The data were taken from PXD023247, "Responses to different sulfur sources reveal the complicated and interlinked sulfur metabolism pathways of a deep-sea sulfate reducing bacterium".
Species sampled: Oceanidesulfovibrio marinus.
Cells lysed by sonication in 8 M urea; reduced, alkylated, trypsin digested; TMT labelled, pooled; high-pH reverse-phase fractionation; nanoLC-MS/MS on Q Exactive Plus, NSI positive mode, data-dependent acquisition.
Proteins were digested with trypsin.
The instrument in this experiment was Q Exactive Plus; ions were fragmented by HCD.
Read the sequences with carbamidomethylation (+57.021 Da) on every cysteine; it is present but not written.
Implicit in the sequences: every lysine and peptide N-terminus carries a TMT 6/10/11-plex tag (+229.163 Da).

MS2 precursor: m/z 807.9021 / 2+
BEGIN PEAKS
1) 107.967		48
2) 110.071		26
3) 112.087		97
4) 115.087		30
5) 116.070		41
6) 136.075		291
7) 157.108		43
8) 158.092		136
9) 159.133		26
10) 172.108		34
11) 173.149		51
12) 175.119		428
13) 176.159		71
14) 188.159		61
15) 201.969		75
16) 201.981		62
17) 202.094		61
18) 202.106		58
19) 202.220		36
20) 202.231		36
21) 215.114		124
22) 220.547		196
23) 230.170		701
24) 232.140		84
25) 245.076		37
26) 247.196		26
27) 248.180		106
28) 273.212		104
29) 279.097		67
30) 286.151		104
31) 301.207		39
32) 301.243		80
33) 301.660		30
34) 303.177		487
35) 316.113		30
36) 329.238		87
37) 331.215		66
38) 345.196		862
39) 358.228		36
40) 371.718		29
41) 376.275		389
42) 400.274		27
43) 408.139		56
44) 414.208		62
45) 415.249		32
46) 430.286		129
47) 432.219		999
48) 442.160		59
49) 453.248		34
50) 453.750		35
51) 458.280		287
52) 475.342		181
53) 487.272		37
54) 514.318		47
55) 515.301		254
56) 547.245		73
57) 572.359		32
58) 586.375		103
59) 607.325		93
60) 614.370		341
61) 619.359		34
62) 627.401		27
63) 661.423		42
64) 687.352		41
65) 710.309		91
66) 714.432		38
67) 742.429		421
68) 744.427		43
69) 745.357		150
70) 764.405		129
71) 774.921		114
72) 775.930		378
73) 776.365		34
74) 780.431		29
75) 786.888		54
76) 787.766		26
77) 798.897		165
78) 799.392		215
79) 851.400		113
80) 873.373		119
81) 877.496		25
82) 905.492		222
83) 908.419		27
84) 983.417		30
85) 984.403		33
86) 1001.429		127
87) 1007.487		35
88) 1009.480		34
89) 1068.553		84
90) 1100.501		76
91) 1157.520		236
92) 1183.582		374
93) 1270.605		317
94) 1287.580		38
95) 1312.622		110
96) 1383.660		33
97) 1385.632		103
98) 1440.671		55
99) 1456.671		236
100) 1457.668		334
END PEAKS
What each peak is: y1 (175.12) | y2 (232.14) | y3 (303.18) | y4 (432.22) | y5 (547.25) | y6 (710.31) | y7 (873.37) | y8 (1001.43) | y9 (1100.50) | y10 (1157.52) | y11 (1270.61) | b1 (345.20) | b2 (458.28) | b3 (515.30) | b4 (614.37) | b5 (742.43) | b6 (905.49) | b7 (1068.55) | b8 (1183.58) | b9 (1312.62) | b10 (1383.66) | b11 (1440.67) | y1-18 (157.11) | y1-17 (158.09) | y2-17 (215.11) | y3-17 (286.15) | y4-18 (414.21) | y8-18 (983.42) | y8-17 (984.40) | a2 (430.29) | a4 (586.38) | a5 (714.43) | a6 (877.50) | parent-18(2+) (798.90) | parent-17(2+) (799.39) | int(DE) (245.08) | int(YD) (279.10) | int(DEA) (316.11) | int(YDE) (408.14) | int(YYD) (442.16) | imm. R-17 (112.09) | imm. Y (136.08) | intact tag (230.17)
Putative peptide: DLGVQYYDEAGR
Reliability: high
Mods: only the fixed ones; Formula: C68[13C]4H108N17[15N]O24; Matched intensity: 66%; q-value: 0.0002; Observed mass: 1613.790 Da